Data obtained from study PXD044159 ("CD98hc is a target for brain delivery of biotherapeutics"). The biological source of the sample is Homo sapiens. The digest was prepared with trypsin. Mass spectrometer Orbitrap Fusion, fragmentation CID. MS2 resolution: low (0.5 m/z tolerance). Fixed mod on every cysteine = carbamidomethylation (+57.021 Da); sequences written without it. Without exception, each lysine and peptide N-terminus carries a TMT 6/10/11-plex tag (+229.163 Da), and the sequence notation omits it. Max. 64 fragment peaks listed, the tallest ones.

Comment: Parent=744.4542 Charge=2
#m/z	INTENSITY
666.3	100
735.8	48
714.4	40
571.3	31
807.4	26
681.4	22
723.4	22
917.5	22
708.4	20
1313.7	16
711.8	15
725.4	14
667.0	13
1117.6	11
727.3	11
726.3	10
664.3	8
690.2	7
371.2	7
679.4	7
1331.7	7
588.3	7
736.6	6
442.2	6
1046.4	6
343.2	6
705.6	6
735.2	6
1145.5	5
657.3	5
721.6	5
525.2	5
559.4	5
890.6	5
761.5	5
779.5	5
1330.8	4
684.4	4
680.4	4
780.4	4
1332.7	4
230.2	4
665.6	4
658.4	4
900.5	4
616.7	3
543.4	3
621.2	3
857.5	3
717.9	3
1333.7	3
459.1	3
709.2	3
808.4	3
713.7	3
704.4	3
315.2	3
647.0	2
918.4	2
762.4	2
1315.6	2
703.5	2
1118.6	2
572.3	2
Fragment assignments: 371.2 is y3; 681.4 is y6; 917.5 is y8; 1145.5 is y10; 343.2 is b1; 442.2 is b2; 571.3 is b3; 708.4 is b4; 807.4 is b5; 1117.6 is b8; 1313.7 is b10; 664.3 is y6-NH3; 900.5 is y8-NH3; 315.2 is a1; 543.4 is a3; 779.5 is a5; 735.8 is prec-H2O^2; 572.3 is b3 M+1; 709.2 is b4 M+1; 808.4 is b5 M+1; 918.4 is y8 M+1; 1118.6 is b8 M+1
Proposed sequence: LVEHVPGRPVR
Chance of being right: 99%
Runners-up: none
Modifications: only the fixed ones
Elemental formula: C64[13C]4H115N20[15N]O16
Mass error: +0.2 ppm
Explained intensity: 41%
Backbone bonds with an ion: 7 of 10
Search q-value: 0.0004
From protein: Laminin subunit alpha-1 (LAMA1, P25391)
Residues: 52-62
Residues whose order the peaks leave open: P6-R8, P9-V10